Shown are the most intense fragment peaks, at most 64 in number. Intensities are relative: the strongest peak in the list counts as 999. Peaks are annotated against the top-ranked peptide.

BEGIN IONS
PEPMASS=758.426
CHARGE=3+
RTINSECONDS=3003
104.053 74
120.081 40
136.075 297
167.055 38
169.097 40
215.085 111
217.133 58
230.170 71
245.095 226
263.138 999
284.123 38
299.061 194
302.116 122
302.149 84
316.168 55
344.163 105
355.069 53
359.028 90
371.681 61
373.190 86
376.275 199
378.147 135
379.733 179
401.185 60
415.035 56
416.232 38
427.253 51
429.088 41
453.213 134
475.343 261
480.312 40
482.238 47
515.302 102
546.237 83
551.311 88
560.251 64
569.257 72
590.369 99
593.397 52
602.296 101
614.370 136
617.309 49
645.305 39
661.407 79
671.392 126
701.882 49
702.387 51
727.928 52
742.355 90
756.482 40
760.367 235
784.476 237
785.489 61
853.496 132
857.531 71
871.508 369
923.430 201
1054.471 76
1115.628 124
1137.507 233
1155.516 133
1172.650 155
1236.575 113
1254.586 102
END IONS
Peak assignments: 376.28 y1 | 475.34 y2 | 590.37 y3 | 661.41 y4 | 379.73 y5(2+) | 857.53 y6 | 551.31 y8(2+) | 701.88 y11(2+) | 416.23 b2 | 515.30 b3 | 614.37 b4 | 671.39 b5 | 784.48 b6 | 871.51 b7 | 1115.63 b9 | 1172.65 b10 | 853.50 b7-H2O | 756.48 a6 | 284.12 int. PAD | 302.12 int. GPM[Oxidation] | 302.15 int. PFG | 344.16 int. PM[Oxidation]V | 401.19 int. GPM[Oxidation]V | 546.24 int. PFGPM[Oxidation] | 645.31 int. PFGPM[Oxidation]V | 104.05 immonium M | 120.08 immonium F | 230.17 cleaved tag | 702.39 y11(2+) isotope
Potential peptides: {"[TMT6plex]-EGVVGLSPFGPM[Oxidation]VPADVK[TMT6plex]": "99%"}
Mods: a TMT 6/10/11-plex tag on the N-terminus, oxidation on M12 and a TMT 6/10/11-plex tag on K18; Monoisotopic mass: 2272.2543 Da; Cleavages seen: 14 of 17; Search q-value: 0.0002; Protein: BMP family ABC transporter substrate-binding protein (DQK91_01575, A0A6P1ZQ49); Position in protein: 282-299; Protein's organism: Oceanidesulfovibrio marinus; Order not shown by the fragments: E1-G2, P8-F9, P11-M12

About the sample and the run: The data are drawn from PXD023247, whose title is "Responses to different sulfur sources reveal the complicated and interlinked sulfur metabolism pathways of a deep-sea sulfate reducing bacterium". The specimen is from Oceanidesulfovibrio marinus. The sample: run type: fraction series; strain: CS1; material: cells. Proteins were subjected to digestion with trypsin. Fragment spectra were generated by HCD and measured on Q Exactive Plus.